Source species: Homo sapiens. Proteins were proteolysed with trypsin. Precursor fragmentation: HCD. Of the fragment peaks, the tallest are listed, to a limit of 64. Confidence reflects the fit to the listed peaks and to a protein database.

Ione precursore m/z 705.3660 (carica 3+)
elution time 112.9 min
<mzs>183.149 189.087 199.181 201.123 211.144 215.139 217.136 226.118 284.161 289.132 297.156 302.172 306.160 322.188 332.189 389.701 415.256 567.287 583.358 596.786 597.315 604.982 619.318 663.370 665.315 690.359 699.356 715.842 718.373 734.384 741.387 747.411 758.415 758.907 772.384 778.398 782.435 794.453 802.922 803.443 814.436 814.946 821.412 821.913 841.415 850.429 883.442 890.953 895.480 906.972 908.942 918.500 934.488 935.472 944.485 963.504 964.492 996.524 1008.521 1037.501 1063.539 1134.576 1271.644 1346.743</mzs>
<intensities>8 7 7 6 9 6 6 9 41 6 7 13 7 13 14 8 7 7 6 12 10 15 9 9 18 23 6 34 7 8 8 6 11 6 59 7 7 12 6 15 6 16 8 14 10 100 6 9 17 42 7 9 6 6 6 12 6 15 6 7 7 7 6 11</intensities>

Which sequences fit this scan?
STLLGVLTHGELDN[Deamidated]GRGFAR, 90%

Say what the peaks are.
| m/z | ion |
|---|---|
| 850.429 | y16 2+ |
| 772.384 | y14 2+ |
| 906.972 | y17 2+ |
| 284.161 | b3-H2O |
| 715.842 | y13 2+ |
| 665.315 | y12 2+ |
| 604.982 | y17 3+ |
| 821.913 | y15 2+ |
| 332.189 | y6 2+ |
| 302.172 | b3 |
| 963.504 | y18 2+ |
| 596.786 | y11 2+ |
| 841.415 | y16-H2O 2+ |
| 663.370 | y6 |
| 389.701 | y7 2+ |
| 189.087 | b2 |
| 778.398 | y7 |
| 415.256 | b4 |
| 215.139 | internal TL |